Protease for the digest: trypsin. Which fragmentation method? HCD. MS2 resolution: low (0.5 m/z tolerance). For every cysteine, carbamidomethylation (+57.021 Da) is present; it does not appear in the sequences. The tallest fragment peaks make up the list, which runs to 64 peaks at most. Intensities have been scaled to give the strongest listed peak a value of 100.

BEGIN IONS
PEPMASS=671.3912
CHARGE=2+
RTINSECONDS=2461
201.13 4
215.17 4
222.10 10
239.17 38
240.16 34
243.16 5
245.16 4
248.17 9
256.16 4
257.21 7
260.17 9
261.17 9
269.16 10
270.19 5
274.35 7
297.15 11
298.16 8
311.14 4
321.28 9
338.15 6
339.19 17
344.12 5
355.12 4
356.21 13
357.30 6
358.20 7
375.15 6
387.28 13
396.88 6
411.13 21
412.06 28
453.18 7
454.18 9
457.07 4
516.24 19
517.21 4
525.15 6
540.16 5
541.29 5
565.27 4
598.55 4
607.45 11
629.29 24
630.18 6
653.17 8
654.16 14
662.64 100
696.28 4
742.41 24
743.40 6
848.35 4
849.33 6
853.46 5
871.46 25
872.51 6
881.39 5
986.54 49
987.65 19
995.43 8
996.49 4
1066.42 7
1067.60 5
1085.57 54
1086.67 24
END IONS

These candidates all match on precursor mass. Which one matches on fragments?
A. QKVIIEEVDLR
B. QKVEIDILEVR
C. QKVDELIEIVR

(C)
Matched b and y ions: 5 for A, 10 for B and 12 for C.

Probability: 99%
Fragment matches:
239.17,b(2)-18
256.16,y(2)-18
338.15,b(3)-18
339.19,b(3)-17
356.21,b(3)
387.28,y(3)
453.18,b(4)-18
454.18,b(4)-17
516.24,y(4)
517.21,y(4) M+1
607.45,y(10)^2
629.29,y(5)
630.18,y(5) M+1
662.64,prec-18^2
696.28,b(6)-17
742.41,y(6)
743.40,y(6) M+1
853.46,y(7)-18
871.46,y(7)
872.51,y(7) M+1
986.54,y(8)
987.65,y(8) M+1
1085.57,y(9)
1086.67,y(9) M+1